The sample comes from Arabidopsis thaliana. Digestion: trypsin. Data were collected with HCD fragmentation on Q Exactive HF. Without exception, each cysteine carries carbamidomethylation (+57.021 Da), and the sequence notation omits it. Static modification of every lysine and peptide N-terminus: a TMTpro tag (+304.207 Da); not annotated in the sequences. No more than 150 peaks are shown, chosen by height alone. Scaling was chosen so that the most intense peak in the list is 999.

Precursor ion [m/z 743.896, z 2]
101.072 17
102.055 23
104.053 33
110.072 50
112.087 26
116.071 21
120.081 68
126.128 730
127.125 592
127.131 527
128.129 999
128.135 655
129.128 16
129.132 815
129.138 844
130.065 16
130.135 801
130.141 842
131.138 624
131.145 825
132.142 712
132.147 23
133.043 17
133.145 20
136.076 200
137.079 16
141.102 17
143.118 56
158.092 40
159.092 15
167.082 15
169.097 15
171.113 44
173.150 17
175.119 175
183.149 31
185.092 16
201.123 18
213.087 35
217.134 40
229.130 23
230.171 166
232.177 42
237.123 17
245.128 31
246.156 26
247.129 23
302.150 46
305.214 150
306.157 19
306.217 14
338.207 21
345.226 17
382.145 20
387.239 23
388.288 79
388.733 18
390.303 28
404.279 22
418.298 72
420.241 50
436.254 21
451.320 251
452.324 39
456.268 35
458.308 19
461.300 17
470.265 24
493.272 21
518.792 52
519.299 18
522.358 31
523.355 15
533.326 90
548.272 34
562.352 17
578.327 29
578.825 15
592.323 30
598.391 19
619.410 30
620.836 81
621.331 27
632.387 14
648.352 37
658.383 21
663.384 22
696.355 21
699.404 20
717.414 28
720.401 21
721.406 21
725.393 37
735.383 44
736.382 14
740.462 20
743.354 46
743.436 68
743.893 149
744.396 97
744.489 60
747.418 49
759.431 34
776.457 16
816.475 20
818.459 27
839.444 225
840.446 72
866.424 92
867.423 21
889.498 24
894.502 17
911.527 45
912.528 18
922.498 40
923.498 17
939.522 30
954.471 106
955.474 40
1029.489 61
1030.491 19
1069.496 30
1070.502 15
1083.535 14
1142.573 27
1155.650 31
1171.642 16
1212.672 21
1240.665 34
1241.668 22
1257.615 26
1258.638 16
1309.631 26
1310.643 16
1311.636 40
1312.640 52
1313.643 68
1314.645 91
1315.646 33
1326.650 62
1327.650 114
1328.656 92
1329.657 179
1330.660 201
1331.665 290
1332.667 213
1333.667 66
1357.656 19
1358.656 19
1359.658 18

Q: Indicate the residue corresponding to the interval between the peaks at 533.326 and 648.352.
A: The two peaks differ by 115.026; this matches aspartate (D), residue mass 115.027.

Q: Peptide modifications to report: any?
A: None to report.

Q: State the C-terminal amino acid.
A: Arginine, i.e. R.

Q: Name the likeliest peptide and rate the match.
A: LDDSMYLVAR
Confidence: firm

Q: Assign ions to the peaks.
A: 175.119 [y1], 246.156 [y2], 345.226 [y3], 458.308 [y4], 839.444 [y7], 954.471 [y8], 1069.496 [y9], 418.298 [b1], 533.326 [b2], 648.352 [b3], 735.383 [b4], 866.424 [b5], 1029.489 [b6], 1142.573 [b7], 158.092 [y1-NH3], 229.130 [y2-NH3], 390.303 [a1], 743.893 [p++], 382.145 [int SMY], 104.053 [M immonium], 112.087 [R-NH3 immonium], 136.076 [Y immonium], 305.214 [cleaved tag], 126.128 [tag reporter], 127.125 [tag reporter], 127.131 [tag reporter], 128.129 [tag reporter], 128.135 [tag reporter], 129.128 [tag reporter], 129.132 [tag reporter], 129.138 [tag reporter], 130.135 [tag reporter], 130.141 [tag reporter], 131.138 [tag reporter], 131.145 [tag reporter], 132.142 [tag reporter], 132.147 [tag reporter], 133.145 [tag reporter], 137.079 [Y immonium iso1], 306.217 [cleaved tag iso1], 736.382 [b4 iso1], 744.396 [p++ iso1], 840.446 [y7 iso1], 867.423 [b5 iso1], 955.474 [y8 iso1], 1030.491 [b6 iso1], 1070.502 [y9 iso1]

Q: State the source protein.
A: Eukaryotic translation initiation factor 3 subunit D (At5g44320, Q9FKV6), residues 381 to 390 (shared; other genes: 1).

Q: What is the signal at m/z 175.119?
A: At m/z 175.119 the ion is y1, which denotes the last residue (R), charge 1+.

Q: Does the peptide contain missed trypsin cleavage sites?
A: No site was missed.